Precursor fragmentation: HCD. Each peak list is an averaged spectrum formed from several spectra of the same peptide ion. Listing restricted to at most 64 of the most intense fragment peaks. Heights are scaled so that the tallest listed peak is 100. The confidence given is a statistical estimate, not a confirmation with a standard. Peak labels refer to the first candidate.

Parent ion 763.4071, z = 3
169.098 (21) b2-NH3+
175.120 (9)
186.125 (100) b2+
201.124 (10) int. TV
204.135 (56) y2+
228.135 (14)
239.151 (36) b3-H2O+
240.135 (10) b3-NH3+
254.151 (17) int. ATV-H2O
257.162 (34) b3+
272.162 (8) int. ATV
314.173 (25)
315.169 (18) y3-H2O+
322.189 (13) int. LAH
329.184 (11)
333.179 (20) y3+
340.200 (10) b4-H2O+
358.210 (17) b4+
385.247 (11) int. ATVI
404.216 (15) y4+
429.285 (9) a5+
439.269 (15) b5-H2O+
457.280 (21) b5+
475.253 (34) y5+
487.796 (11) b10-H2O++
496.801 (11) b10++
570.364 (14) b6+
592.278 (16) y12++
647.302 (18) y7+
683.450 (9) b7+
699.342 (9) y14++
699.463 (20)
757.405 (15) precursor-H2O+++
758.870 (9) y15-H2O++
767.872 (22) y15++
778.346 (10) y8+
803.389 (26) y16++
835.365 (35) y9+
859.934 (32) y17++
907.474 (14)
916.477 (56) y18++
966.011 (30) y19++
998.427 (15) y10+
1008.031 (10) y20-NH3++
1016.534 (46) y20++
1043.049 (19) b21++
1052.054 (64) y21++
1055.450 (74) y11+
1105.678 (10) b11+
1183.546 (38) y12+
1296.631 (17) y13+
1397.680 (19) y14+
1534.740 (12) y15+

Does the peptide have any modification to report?
No, nothing to report.

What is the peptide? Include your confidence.
GKATVILAHTIKGYGMGDAAEGK
Assignment confidence: 0.99